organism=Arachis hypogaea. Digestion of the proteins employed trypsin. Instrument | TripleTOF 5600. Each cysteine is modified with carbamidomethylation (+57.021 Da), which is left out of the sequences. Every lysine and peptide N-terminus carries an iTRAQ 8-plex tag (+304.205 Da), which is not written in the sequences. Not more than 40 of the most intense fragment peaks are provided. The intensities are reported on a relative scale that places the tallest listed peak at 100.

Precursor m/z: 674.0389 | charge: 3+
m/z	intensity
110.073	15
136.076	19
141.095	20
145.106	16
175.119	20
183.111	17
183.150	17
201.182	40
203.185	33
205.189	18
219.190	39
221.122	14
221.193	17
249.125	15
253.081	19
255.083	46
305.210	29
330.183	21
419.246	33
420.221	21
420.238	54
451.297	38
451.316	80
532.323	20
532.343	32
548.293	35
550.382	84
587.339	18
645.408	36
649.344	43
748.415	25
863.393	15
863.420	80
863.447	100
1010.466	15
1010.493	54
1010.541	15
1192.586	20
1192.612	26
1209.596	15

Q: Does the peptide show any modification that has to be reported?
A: No, none.

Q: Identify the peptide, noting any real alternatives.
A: DQTVDFVTFLVK
Est. probability: 99%
Not ruled out: none close

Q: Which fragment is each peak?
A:
305.210 tag ion
420.238 b(1)
451.316 y(1)
548.293 b(2)
550.382 y(2)
649.344 b(3)
748.415 b(4)
863.447 b(5)
1010.493 b(6)
1192.612 b(8)-H2O

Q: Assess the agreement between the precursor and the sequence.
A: The m/z should be 674.0573 in theory, so the error is -27.4 ppm.